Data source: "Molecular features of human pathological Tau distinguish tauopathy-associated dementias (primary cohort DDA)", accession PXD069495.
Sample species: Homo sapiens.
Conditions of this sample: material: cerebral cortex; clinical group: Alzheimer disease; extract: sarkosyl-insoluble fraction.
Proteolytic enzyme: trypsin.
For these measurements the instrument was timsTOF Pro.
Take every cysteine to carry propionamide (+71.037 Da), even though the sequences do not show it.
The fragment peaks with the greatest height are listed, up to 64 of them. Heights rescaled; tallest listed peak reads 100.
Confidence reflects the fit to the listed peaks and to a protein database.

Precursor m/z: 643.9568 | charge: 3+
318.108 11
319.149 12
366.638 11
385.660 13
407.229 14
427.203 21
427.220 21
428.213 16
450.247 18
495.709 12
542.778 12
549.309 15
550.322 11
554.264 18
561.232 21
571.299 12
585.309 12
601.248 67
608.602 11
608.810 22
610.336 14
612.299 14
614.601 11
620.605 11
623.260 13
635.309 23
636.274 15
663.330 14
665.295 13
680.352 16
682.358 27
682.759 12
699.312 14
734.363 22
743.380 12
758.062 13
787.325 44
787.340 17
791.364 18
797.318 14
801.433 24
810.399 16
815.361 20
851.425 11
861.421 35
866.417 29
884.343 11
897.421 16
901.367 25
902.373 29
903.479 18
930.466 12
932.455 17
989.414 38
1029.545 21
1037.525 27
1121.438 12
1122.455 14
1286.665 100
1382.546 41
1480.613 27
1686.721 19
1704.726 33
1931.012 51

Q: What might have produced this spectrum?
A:
1. AHQLVMEGYNWCHDR - 0.99

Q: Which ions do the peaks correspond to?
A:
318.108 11 int MEG
319.149 12 b_3-H2O+
366.638 11 ?
385.660 13 y_5-NH3++
407.229 14 ?
427.203 21 y_3+
427.220 21 ?
428.213 16 ?
450.247 18 b_4+
495.709 12 ?
542.778 12 ?
549.309 15 b_5+
550.322 11 ?
554.264 18 ?
561.232 21 y_8++
571.299 12 ?
585.309 12 ?
601.248 67 y_4+
608.602 11 ?
608.810 22 ?
610.336 14 ?
612.299 14 ?
614.601 11 ?
620.605 11 ?
623.260 13 ?
635.309 23 ?
636.274 15 ?
663.330 14 b_6-NH3+
665.295 13 b_11++
680.352 16 b_6+
682.358 27 ?
682.759 12 y_10-NH3++
699.312 14 ?
734.363 22 ?
743.380 12 ?
758.062 13 ?
787.325 44 y_5+
787.340 17 ?
791.364 18 ?
797.318 14 ?
801.433 24 ?
810.399 16 ?
815.361 20 ?
851.425 11 ?
861.421 35 ?
866.417 29 b_8+
884.343 11 y_6-NH3+
897.421 16 ?
901.367 25 y_6+
902.373 29 ?
903.479 18 ?
930.466 12 ?
932.455 17 ?
989.414 38 ?
1029.545 21 ?
1037.525 27 ?
1121.438 12 y_8+
1122.455 14 ?
1286.665 100 ?
1382.546 41 ?
1480.613 27 y_11+
1686.721 19 ?
1704.726 33 y_13-NH3+
1931.012 51 ?

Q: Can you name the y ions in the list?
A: y3, y4, y5, y6, y8 and y11.